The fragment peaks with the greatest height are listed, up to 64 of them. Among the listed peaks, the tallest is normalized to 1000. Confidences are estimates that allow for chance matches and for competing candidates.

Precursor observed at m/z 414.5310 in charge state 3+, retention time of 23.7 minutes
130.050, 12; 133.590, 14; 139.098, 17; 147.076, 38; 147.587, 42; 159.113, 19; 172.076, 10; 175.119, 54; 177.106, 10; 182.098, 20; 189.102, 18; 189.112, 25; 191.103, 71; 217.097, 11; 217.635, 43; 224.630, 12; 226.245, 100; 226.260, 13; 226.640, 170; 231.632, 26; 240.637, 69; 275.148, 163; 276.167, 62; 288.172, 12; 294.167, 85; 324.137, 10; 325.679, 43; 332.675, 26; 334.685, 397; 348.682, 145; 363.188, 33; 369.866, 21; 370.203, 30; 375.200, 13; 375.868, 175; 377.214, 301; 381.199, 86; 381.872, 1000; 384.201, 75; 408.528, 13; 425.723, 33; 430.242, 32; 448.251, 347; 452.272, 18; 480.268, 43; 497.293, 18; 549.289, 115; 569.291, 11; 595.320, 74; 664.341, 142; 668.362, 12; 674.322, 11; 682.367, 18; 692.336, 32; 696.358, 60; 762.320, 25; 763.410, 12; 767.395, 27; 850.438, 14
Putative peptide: RHSVS[Phospho]FATTR, probability 99%
Calculated mass: 1240.5714 Da
Error: -0.2 ppm
Backbone bonds with an ion: 8 of 9
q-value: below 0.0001
Measured neutral mass: 1240.571 Da
Order not shown by the fragments: R1-H2
Peaks accounted for: b2^2+ (147.59); y1 (175.12); b3-H2O^2+ (182.10); y3^2+ (189.11); b3^2+ (191.10); y4^2+ (224.63); b4-H2O^2+ (231.63); b4^2+ (240.64); b5-H3PO4^2+ (275.15); y2 (276.17); b2 (294.17); b5^2+ (324.14); y6-H3PO4^2+ (332.68); b6-H3PO4^2+ (348.68); b3-H2O (363.19); y3 (377.21); b3 (381.20); parent-H3PO4^3+ (381.87); b7-H3PO4^2+ (384.20); parent-H2O^3+ (408.53); y8-H3PO4^2+ (425.72); y4-H2O (430.24); y4 (448.25); a4 (452.27); b4 (480.27); b5-H3PO4 (549.29); y5 (595.32); y6-H3PO4 (664.34); b6-H3PO4 (696.36); y6 (762.32); y7-H3PO4 (763.41); b7-H3PO4 (767.40); y8-H3PO4 (850.44)

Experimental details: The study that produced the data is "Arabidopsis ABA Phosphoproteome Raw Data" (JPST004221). Sample species: Arabidopsis thaliana. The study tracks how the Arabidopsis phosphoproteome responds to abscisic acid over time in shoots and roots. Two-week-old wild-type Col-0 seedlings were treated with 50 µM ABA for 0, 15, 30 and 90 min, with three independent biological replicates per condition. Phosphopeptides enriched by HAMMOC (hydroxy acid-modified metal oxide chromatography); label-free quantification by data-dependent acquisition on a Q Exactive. Recorded for this sample: strain: Col-0; genotype: wild type; material: shoot; treatment: abscisic acid (ABA); dose: 50 µM; time: 90 min; extract: phosphopeptide enrichment (HAMMOC). Digestion of the proteins employed trypsin. Instrument used: Q Exactive. Fragmentation used: HCD.